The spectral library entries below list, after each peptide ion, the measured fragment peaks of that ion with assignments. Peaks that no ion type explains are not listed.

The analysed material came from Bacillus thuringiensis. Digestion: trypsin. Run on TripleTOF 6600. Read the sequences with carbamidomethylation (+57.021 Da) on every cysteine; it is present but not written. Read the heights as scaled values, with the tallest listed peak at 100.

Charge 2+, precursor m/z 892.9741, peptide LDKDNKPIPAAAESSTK
1) 129.102 -> 5 "y1-H2O"
2) 335.194 -> 2 "y3"
3) 357.212 -> 2 "b3"
4) 422.228 -> 3 "y4"
5) 454.230 -> 3 "b4-H2O"
6) 472.247 -> 16 "b4"
7) 551.257 -> 2 "y5"
8) 569.254 -> 3 "b5-NH3"
9) 586.288 -> 5 "b5"
10) 622.305 -> 3 "y6"
11) 693.349 -> 2 "y7"
12) 696.380 -> 2 "b6-H2O"
13) 697.353 -> 7 "b6-NH3"
14) 714.379 -> 21 "b6"
15) 770.417 -> 2 "y15-NH3++"
16) 811.425 -> 3 "b7"
17) 843.423 -> 2 "y9-H2O"
18) 861.429 -> 16 "y9"
19) 907.483 -> 2 "b8-NH3"
20) 924.514 -> 15 "b8"
21) 974.512 -> 2 "y10"
22) 1053.574 -> 2 "y11-H2O"
23) 1071.569 -> 40 "y11"
24) 1092.598 -> 2 "b10"
25) 1199.657 -> 3 "y12"
26) 1295.706 -> 2 "y13-H2O"
27) 1313.704 -> 5 "y13"
28) 1363.710 -> 4 "b13"
29) 1428.733 -> 4 "y14"
30) 1556.821 -> 8 "y15"
31) 1671.835 -> 2 "y16"
32) 1784.940 -> 100 "parent"
Conf.: 99%

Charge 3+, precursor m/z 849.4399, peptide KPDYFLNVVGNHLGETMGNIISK
1) 110.072 -> 21 "imm H"
2) 120.081 -> 18 "imm F"
3) 129.103 -> 24 "y1-H2O"
4) 136.078 -> 12 "imm Y"
5) 147.113 -> 21 "y1"
6) 226.151 -> 17 "b2"
7) 228.134 -> 11 "internal LN"
8) 234.143 -> 21 "y2"
9) 326.167 -> 10 "b5++"
10) 347.230 -> 21 "y3"
11) 376.152 -> 12 "internal PDY"
12) 401.203 -> 10 "internal LGET"
13) 460.315 -> 8 "y4"
14) 631.378 -> 14 "y6"
15) 684.351 -> 10 "b12-NH3++"
16) 707.375 -> 8 "y13++"
17) 749.384 -> 18 "b13++"
18) 762.403 -> 11 "y7"
19) 842.417 -> 10 "b15++"
20) 843.763 -> 22 "parent-NH3+++"
21) 863.456 -> 14 "y8"
22) 948.492 -> 10 "y18++"
23) 977.506 -> 11 "b8"
24) 1049.527 -> 81 "y10"
25) 1076.579 -> 12 "b9"
26) 1162.617 -> 32 "y11"
27) 1247.634 -> 16 "b11"
28) 1384.705 -> 14 "b12"
29) 1470.734 -> 13 "y14"
30) 2086.989 -> 23 "b19"
31) 2200.083 -> 12 "b20"
32) 2418.199 -> 15 "y22"
33) 2546.290 -> 100 "parent"
Conf.: 99%

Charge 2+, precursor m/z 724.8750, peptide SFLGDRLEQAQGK
1) 120.081 -> 3 "imm F"
2) 129.102 -> 8 "y1-H2O"
3) 147.112 -> 4 "y1"
4) 204.134 -> 10 "y2"
5) 207.112 -> 7 "a2"
6) 235.110 -> 4 "b2"
7) 314.181 -> 2 "y3-H2O"
8) 315.170 -> 3 "y3-NH3"
9) 332.194 -> 3 "y3"
10) 403.228 -> 3 "y4"
11) 658.340 -> 2 "b6-H2O"
12) 715.867 -> 5 "parent-H2O++"
13) 716.351 -> 15 "parent-NH3++"
14) 918.461 -> 5 "b8"
15) 929.513 -> 2 "y8"
16) 1046.528 -> 8 "b9"
17) 1084.537 -> 2 "y10-NH3"
18) 1089.568 -> 3 "a10"
19) 1101.558 -> 4 "y10"
20) 1117.561 -> 12 "b10"
21) 1197.624 -> 2 "y11-NH3"
22) 1214.648 -> 3 "y11"
23) 1217.627 -> 6 "a11"
24) 1245.613 -> 11 "b11"
25) 1302.639 -> 3 "b12"
26) 1448.747 -> 100 "parent"
Conf.: 99%

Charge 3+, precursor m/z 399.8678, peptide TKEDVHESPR
1) 230.152 -> 12 "b2"
2) 313.155 -> 19 "y5++"
3) 359.210 -> 14 "y3"
4) 420.207 -> 12 "y7++"
5) 474.225 -> 27 "b4"
6) 488.247 -> 54 "y4"
7) 555.274 -> 8 "b5-H2O"
8) 573.294 -> 8 "b5"
9) 625.300 -> 15 "y5"
10) 724.380 -> 23 "y6"
11) 950.424 -> 52 "y8-H2O"
12) 968.445 -> 96 "y8"
13) 1096.546 -> 16 "y9"
14) 1197.600 -> 100 "parent"
Conf.: 99%

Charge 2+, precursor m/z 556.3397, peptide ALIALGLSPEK
1) 147.115 -> 7 "y1"
2) 157.134 -> 27 "a2"
3) 185.130 -> 39 "b2"
4) 298.213 -> 28 "b3"
5) 369.252 -> 33 "b4"
6) 373.211 -> 14 "y3"
7) 460.242 -> 34 "y4"
8) 464.278 -> 4 "y9++"
9) 573.332 -> 22 "y5"
10) 630.347 -> 77 "y6"
11) 743.433 -> 48 "y7"
12) 796.462 -> 6 "y8-H2O"
13) 797.441 -> 2 "y8-NH3"
14) 814.472 -> 100 "y8"
15) 927.559 -> 49 "y9"
16) 1040.630 -> 2 "y10"
Conf.: 99%